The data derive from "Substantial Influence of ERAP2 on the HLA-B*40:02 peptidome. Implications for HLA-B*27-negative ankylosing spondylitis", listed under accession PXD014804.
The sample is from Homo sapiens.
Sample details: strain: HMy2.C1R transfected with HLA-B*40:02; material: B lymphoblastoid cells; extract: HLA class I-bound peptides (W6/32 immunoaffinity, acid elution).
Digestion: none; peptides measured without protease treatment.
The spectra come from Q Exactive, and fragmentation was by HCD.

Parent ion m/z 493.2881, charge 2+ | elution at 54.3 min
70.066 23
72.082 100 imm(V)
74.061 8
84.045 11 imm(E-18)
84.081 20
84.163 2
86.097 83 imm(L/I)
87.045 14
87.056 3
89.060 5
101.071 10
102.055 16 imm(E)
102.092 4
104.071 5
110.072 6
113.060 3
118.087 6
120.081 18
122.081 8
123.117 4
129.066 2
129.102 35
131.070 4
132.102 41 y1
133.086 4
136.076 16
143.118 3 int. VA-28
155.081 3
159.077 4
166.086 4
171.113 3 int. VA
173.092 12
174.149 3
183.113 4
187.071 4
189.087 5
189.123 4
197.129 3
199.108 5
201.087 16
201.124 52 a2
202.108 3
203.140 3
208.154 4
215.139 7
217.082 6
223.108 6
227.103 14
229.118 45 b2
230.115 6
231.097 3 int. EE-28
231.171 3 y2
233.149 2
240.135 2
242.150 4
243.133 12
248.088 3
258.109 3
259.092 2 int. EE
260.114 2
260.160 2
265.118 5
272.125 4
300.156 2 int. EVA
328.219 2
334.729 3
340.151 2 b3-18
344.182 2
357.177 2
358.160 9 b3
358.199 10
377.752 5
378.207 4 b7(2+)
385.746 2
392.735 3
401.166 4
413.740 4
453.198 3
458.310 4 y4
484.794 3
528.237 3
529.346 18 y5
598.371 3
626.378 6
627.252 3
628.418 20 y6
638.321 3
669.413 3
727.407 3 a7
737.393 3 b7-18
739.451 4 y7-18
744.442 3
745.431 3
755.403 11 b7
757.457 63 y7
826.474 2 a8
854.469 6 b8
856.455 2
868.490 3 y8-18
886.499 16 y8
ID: VEEVARAVL (firm)
Modifications: none | Formula: C43H76N12O14 | Theoretical neutral mass: 984.5604 Da | Precursor error: +1.3 ppm | Backbone bonds with an ion: 7 of 8 | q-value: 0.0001 | From protein: HAUS augmin-like complex subunit 6 (HAUS6, Q7Z4H7) | Position in protein: 541-549 | Taxon: Homo sapiens | Precursor neutral mass: 984.562 Da